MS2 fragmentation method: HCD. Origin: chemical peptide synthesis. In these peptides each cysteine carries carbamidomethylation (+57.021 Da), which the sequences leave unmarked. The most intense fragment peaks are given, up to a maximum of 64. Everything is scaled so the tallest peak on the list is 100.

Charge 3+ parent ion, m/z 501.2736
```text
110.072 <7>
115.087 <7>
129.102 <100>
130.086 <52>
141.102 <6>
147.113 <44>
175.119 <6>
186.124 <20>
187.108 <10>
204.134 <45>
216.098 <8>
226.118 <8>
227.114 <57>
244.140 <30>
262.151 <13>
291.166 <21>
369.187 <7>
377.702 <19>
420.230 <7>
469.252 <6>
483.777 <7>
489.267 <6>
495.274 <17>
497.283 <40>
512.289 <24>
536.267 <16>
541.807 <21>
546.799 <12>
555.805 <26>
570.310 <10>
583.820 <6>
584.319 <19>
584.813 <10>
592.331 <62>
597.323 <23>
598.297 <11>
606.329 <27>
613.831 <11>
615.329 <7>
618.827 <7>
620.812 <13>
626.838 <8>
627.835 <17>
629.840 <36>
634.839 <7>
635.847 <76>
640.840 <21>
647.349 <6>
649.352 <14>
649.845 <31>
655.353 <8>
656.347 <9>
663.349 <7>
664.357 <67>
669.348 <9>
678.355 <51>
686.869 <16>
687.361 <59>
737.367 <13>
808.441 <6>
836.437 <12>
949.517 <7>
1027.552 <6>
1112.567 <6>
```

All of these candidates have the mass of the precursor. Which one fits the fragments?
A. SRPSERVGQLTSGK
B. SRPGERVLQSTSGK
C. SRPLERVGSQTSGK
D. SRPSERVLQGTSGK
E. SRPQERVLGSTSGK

Chosen: E (SRPQERVLGSTSGK). Number of matched b and y ions: 9 for A, 10 for B, 9 for C, 9 for D and 16 for E.

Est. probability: 99%
Labelled peaks:
y1-H2O 129.102
b2-NH3 227.114
y1-NH3 130.086
b13++ 678.355
y2 204.134
y1 147.113
y12++ 629.840
b12++ 649.845
b2 244.140
b11++ 606.329
b10++ 555.805
b9++ 512.289
b11-H2O++ 597.323
b12-H2O++ 640.840
y3 291.166
y2-H2O 186.124
b6++ 377.702
precursor-H2O+++ 495.274
y6 536.267
y7 649.352
b6-NH3 737.367
b10-H2O++ 546.799
b7-NH3 836.437
b5 598.297
y2-NH3 187.108
b13-H2O++ 669.348
internal PQ 226.118
y12+++ 420.230
b6-NH3++ 369.187
b8++ 483.777
b8-NH3 949.517
b4 469.252